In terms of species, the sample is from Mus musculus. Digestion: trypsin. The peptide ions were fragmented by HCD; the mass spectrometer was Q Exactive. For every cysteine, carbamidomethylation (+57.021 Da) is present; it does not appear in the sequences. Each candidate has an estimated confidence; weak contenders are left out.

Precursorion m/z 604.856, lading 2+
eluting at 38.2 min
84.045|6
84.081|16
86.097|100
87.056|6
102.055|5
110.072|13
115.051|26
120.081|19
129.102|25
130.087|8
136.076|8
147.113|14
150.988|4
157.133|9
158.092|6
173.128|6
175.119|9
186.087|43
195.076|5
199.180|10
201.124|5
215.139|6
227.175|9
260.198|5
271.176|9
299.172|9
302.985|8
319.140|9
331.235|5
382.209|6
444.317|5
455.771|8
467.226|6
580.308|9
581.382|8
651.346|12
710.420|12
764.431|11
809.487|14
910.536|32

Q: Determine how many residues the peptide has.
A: It contains 11 residues.

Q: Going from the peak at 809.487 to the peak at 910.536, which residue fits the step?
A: Measured gap 101.049 versus residue mass 101.048: a match to threonine (T).

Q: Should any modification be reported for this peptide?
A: Yes, the peptide is modified: carbamylation on the N-terminus.

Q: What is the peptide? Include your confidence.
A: [Carbamyl]-AAITVEHLAIK
Probability correct: 85%
Alternatives: none of these (prob. 15%)

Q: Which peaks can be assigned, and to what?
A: 86.10 is Imm-L/I, 186.09 is b2, 910.54 is y8, 115.05 is b1, 129.10 is y1-H2O, 84.08 is Imm-K-NH3, 147.11 is y1, 809.49 is y7, 110.07 is Imm-H, 710.42 is y6, 271.18 is a3, 299.17 is b3, 130.09 is y1-NH3, 581.38 is y5, 455.77 is y8²⁺, 87.06 is a1, 215.14 is internal IT, 382.21 is b4-H2O, 173.13 is internal TV-CO, 158.09 is a2, 467.23 is internal TVEH, 84.05 is Imm-E-H2O, 331.24 is y3, 102.06 is Imm-E, 201.12 is internal TV, 444.32 is y4, 260.20 is y2

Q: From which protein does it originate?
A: Nucleolar RNA helicase 2 (Ddx21, Q9JIK5), residues 479 to 489.

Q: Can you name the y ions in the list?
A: y1, y2, y3, y4, y5, y6, y7 and y8.

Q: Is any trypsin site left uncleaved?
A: Missed cleavages: none.